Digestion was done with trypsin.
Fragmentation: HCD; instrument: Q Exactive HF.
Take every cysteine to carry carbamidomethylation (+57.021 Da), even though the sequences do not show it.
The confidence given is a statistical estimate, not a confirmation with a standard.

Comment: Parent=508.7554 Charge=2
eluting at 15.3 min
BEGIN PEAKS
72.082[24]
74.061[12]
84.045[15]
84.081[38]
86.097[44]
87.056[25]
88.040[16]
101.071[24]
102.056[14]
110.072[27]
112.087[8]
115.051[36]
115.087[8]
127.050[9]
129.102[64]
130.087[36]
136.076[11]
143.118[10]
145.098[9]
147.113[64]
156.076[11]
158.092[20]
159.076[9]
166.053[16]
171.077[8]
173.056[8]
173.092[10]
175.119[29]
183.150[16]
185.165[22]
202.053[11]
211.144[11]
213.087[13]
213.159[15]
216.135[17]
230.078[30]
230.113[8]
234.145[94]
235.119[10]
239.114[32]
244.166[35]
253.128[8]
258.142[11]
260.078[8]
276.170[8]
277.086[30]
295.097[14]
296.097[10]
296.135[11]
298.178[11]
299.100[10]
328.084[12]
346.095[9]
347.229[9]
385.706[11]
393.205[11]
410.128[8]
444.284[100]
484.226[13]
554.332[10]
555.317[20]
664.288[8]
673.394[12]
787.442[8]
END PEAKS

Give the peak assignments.
147.11 → y1 +K
234.15 → y2 +S
347.23 → y3 +I
444.28 → y4 +P
673.39 → y6 +TQ
787.44 → y7 +N
115.05 → b2 +GG
230.08 → b3 +D
129.10 → y1-H2O
130.09 → y1-NH3
216.14 → y2-H2O
554.33 → y5-H2O
555.32 → y5-NH3
385.71 → y7-NH3++
87.06 → a2
173.06 → internal GD
183.15 → internal PI-CO
211.14 → internal PI
230.11 → internal TQ
298.18 → internal PIS
74.06 → T immonium
84.05 → Q-NH3 immonium
84.08 → K-NH3 immonium
86.10 → L/I immonium
88.04 → D immonium
101.07 → Q immonium

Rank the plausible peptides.
GGDNTQPISK
Reliability: confident, 99%

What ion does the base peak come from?
Peak at m/z 444.284, assigned y4: the last 4 residues (PISK), charge 1+.

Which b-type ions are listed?
b2 and b3.

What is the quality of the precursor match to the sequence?
Calculated m/z 508.7540 implies an error of +2.8 ppm.

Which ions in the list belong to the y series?
y1, y2, y3, y4, y6 and y7.